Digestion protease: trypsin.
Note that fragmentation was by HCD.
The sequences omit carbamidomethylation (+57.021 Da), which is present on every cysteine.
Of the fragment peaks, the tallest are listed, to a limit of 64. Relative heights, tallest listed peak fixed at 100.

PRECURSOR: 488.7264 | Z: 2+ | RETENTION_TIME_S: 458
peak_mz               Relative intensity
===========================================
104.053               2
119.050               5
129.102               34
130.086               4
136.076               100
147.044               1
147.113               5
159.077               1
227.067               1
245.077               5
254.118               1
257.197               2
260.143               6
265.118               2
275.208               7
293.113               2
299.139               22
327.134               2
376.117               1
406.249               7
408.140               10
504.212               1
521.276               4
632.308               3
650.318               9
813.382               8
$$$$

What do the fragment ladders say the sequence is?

The precursor m/z of 488.7264 at charge 2+ translates to a neutral mass of 975.438 Da.

Stepping through the y ions from the C-terminus, beginning from water plus a proton (19.018):
y1 147.113: +128.095 = K
y2 275.208: +128.095 = K
y3 406.249: +131.041 = M
y4 521.276: +115.027 = D
y5 650.318: +129.042 = E
y6 813.382: +163.064 = Y
Last y ion to whole peptide (MH+): 163.06 = Y

Peptide match YYEDMKK; calc. mass 975.437 Da.

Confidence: 99%
Assignments:
136.076: imm Y
129.102: y1-H2O
299.139: a2
408.140: internal YED
650.318: y5
813.382: y6
406.249: y3
275.208: y2
260.143: internal MK
147.113: y1
245.077: internal ED
521.276: y4
130.086: y1-NH3
632.308: y5-H2O
293.113: internal YE
104.053: imm M
265.118: internal YE-CO
257.197: y2-H2O
327.134: b2
376.117: internal EDM
227.067: internal ED-H2O
504.212: internal EDMK